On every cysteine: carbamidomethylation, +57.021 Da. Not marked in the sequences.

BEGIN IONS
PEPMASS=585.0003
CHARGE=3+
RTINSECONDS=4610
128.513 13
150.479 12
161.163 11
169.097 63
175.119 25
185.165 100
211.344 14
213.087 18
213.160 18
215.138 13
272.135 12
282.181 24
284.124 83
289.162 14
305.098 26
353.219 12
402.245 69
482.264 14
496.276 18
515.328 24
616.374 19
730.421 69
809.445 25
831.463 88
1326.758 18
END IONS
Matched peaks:
ion	m/z
y1	175.119
y2	289.162
y3	402.245
y4	515.328
y5	616.374
y6	730.421
y7	831.463
b2	213.160
b5	496.276
b8	809.445
y2-NH3	272.135
a2	185.165
int. PA	169.097
int. DP	213.087
int. IT	215.138
int. PAI	282.181
int. DPA	284.124
int. PAIA	353.219
int. PAIAE	482.264
Suggested sequence: LVDPAIAEITNTILNR
Certainty: 0.99
Modifications: none | Error: +0.5 ppm | Matched intensity: 88% | Source protein: Uncharacterized protein (SMACR_08024, A0A8S8ZP61) | Position in protein: 171-186 | Observed mass: 1751.979 Da | Stretches of unproven order: L1-V2, D3-A5, I6-E8

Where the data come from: Species of origin: Sordaria macrospora. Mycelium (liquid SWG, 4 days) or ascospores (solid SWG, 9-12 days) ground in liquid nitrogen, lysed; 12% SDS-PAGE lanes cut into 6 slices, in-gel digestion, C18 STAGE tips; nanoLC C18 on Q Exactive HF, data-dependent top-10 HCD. Recorded for this sample: genotype: wild type; medium: SWG medium. Protease for the digest: trypsin. Acquisition details: instrument Q Exactive HF, fragmentation HCD.